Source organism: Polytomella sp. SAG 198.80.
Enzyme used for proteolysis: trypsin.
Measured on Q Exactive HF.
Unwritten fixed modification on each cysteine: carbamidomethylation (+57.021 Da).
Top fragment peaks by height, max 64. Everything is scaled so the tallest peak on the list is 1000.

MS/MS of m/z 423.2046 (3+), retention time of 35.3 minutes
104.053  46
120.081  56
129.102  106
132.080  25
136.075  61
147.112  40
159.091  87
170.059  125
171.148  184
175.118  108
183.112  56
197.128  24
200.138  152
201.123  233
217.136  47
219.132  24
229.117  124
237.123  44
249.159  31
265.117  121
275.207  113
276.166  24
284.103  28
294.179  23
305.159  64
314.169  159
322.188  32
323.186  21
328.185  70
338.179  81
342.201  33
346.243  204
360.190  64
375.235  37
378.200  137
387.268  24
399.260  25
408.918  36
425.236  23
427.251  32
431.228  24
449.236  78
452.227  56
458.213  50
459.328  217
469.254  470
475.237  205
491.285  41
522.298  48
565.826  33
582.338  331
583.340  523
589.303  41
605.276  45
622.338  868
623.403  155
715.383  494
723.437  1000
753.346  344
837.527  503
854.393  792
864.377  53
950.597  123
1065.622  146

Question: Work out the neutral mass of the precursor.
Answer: The value is 1266.592 Da, the product of (m/z − 1.00728) and 3.

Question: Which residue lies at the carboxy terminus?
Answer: That is arginine (R).

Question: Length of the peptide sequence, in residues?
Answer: Peptide length = 9 residues.

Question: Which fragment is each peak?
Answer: y1 +R 175.118 | y2 +Y 338.179 | y3 +H 475.237 | y5 +MF 753.346 | y6 +T 854.393 | y3-NH3 458.213 | y4-NH3 605.276 | b2-NH3 284.103 | imm(M) 104.053 | imm(F) 120.081 | imm(Y) 136.075 | imm(W) 159.091

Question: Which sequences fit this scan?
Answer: WNITMFHYR
Probability: 0.99

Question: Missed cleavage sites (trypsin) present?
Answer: No, none.